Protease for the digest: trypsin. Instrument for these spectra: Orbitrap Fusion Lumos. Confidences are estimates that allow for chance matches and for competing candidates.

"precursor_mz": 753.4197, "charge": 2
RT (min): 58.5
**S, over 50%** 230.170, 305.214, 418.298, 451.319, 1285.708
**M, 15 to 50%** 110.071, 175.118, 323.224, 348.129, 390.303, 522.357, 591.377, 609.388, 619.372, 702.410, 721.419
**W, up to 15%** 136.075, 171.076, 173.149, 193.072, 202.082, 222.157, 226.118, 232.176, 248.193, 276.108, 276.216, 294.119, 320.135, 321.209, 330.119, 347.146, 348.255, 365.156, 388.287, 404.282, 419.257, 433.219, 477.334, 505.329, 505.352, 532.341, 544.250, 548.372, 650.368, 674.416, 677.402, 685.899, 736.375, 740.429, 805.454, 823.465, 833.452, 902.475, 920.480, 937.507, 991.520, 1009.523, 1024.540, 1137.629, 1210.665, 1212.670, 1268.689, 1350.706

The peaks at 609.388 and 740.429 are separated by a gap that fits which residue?
The peaks are 131.041 apart, matching methionine (M) with residue mass 131.040.

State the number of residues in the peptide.
It has 8 residues.

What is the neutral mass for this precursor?
Neutral mass = 2 × (m/z − 1.00728) = 1504.825 Da.

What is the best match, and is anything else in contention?
(+304.21)-LSNM(+15.99)MSAK(+304.21)
Match probability: 95%

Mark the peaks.
305.214 is tag ion, 390.303 is a1, 418.298 is b1, 451.319 is y1, 477.334 is a2, 505.329 is b2, 522.357 is y2, 591.377 is a3, 609.388 is y3, 619.372 is b3, 702.410 is b4-CH4SO, 721.419 is parent-CH4SO^2, 740.429 is y4, 823.465 is y5-CH4SO, 833.452 is b5-CH4SO, 920.480 is b6-CH4SO, 937.507 is y6-CH4SO, 991.520 is b7-CH4SO, 1024.540 is y7-CH4SO